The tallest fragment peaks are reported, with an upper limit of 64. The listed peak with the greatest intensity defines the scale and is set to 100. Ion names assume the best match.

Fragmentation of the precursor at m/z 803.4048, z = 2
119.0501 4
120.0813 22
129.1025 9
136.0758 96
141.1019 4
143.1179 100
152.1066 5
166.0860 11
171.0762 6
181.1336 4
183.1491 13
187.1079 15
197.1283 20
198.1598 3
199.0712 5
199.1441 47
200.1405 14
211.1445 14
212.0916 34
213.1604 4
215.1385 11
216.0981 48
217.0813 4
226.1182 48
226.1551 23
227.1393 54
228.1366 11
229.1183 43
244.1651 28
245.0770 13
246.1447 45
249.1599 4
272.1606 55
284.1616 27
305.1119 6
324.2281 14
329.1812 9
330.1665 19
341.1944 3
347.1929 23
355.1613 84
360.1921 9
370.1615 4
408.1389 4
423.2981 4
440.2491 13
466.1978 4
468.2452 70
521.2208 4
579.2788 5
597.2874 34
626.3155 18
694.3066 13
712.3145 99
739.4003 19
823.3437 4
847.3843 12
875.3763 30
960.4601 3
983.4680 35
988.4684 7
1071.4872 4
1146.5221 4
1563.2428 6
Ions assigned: y2 +NL 246.1447, y3 +T 347.1929, b2 +LT 215.1385, b4 +PQ 440.2491, b5 +E[Carbamidomethyl] 626.3155, b6 +I 739.4003, b8 +ED 983.4680, b9 +Y 1146.5221, y2-NH3 229.1183, y3-H2O 329.1812, y3-NH3 330.1665, b2-H2O 197.1283, EDY internal 408.1389, IEDY internal 521.2208, Imm-Y 136.0758
Candidate: LTPQE[Carbamidomethyl]IEDYLTNL - 0.60 / [Carbamidomethyl]-LTPQEIEDYLTNL - 0.10
Same sequence; the site is what is uncertain.
Observed mass: 1604.795 Da

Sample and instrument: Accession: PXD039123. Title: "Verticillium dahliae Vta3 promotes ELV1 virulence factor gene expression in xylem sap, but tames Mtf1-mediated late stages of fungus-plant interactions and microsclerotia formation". The specimen is from Verticillium dahliae JR2. Sample conditions: strain: JR2; material: mycelium; medium: potato dextrose medium; time: 5 days growth; extract: GFP-Trap pull-down eluate. The proteins had been digested by trypsin. MS used: Q Exactive HF. Fragment peaks have been charge-reduced to 1+ wherever their charge could be determined.